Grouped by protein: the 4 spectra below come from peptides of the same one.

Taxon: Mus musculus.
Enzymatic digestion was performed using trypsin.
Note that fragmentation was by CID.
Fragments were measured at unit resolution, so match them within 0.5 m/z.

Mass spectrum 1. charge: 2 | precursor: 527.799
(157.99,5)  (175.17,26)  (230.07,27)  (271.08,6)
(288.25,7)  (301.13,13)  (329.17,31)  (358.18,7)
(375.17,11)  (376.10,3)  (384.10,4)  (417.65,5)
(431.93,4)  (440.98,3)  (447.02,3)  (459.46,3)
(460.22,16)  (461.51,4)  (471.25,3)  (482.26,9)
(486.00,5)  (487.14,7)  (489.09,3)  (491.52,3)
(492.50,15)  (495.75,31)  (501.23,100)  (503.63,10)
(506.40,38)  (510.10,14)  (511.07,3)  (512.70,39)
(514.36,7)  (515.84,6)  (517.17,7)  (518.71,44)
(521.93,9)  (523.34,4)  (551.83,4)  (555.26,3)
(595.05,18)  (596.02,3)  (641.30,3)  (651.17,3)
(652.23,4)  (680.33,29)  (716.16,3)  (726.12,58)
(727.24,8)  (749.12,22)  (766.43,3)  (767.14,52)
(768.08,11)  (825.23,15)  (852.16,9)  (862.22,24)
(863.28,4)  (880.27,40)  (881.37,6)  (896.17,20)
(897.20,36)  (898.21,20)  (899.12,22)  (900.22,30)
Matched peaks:
mz,ion
157.99,y1-NH3
175.17,y1
271.08,y2-NH3
288.25,y2
301.13,a1
329.17,b1
358.18,y3-NH3
375.17,y3
376.10,y3 iso1
460.22,b2
489.09,a3
517.17,b3
518.71,precursor-H2O^2+
595.05,y5
596.02,y5 iso1
652.23,a4
680.33,b4
726.12,y6
727.24,y6 iso1
749.12,b5-H2O
767.14,b5
768.08,b5 iso1
862.22,b6-H2O
863.28,b6-H2O iso1
880.27,b6
881.37,b6 iso1
Potential peptides:
- [TMT6plex]-VMGYSIR, secure

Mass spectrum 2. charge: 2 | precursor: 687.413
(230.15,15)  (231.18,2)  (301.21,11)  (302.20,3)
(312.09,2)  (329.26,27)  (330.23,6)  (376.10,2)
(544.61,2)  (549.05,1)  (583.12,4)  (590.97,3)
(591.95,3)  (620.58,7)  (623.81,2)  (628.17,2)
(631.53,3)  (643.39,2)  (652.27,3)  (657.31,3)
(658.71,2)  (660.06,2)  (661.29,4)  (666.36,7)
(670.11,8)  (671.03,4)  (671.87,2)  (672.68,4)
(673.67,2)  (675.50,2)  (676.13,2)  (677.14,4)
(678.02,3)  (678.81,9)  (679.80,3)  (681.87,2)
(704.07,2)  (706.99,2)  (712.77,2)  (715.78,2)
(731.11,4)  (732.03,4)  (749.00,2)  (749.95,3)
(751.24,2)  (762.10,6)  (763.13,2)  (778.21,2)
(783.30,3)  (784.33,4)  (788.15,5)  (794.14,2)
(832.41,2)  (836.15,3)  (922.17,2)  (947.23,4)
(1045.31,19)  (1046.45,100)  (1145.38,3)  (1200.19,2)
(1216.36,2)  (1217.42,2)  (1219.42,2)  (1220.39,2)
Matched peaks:
mz,ion
301.21,a1
329.26,b1 or y3
652.27,b4-H2O
670.11,b4
671.03,b4 iso1
783.30,b5
1045.31,y9 or b7
Potential peptides:
- [TMT6plex]-VPLMLYVPGR, secure

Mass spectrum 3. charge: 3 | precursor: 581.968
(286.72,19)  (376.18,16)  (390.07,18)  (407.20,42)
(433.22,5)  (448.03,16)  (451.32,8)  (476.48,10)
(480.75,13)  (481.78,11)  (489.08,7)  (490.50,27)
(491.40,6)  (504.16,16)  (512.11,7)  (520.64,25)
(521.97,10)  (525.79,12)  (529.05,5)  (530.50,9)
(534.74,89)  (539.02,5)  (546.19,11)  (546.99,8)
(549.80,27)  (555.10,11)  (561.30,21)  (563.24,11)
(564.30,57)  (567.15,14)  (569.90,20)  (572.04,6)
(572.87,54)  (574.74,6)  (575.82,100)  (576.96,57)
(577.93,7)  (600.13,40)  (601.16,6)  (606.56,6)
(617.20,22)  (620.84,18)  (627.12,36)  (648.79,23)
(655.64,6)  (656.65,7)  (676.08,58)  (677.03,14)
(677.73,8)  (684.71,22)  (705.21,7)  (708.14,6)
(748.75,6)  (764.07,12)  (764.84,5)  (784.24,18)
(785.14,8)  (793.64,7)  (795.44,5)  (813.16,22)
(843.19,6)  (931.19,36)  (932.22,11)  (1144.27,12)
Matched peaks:
mz,ion
390.07,b1
407.20,y6^2+
448.03,y3
480.75,y7^2+
525.79,b7-H2O^2+
534.74,b7^2+
572.04,a3
572.87,y9^2+
575.82,precursor-H2O^3+
600.13,b3
601.16,b3 iso1
648.79,b9^2+
676.08,y5
677.03,y5 iso1
677.73,y11^2+
705.21,b10^2+
784.24,b5
813.16,y6
931.19,b6
932.22,b6 iso1
1144.27,y9
Potential peptides:
- [TMT6plex]-C[Carbamidomethyl]PIPSFHVELC[Carbamidomethyl]R, secure

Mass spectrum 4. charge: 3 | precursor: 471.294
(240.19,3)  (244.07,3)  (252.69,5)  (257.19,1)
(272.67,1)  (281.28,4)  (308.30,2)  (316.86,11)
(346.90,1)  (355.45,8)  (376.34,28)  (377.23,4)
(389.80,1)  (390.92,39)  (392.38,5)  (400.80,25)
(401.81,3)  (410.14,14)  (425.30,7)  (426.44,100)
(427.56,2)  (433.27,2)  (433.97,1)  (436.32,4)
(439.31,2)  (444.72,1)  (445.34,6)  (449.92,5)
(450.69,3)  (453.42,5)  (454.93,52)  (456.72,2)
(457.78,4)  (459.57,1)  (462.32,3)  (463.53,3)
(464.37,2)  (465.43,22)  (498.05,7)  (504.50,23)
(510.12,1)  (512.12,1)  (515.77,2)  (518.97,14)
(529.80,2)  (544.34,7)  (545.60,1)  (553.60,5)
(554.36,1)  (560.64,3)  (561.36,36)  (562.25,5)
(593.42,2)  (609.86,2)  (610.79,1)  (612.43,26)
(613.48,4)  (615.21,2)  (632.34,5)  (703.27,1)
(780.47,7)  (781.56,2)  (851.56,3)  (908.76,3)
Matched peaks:
mz,ion
252.69,y2^2+
316.86,y4^2+
376.34,y1
377.23,y1 iso1
390.92,b6^2+
400.80,y6^2+
426.44,b7^2+
454.93,b8^2+
465.43,precursor-H2O^3+
504.50,y2
518.97,b9^2+
544.34,y3-NH3
561.36,y3
562.25,y3 iso1
612.43,b4
613.48,b4 iso1
632.34,y4
780.47,b6
781.56,b6 iso1
851.56,b7
Potential peptides:
- [TMT6plex]-TAPLPAAGQK[TMT6plex], secure

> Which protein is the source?
Iduronate 2-sulfatase (Ids, Q08890).

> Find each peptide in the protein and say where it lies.
VPLMLYVPGR (359-368), TAPLPAAGQK (369-378), CPIPSFHVELCR (424-435), VMGYSIR (489-495).

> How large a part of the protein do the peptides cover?
They cover 7% of the protein, 39 of its 552 residues.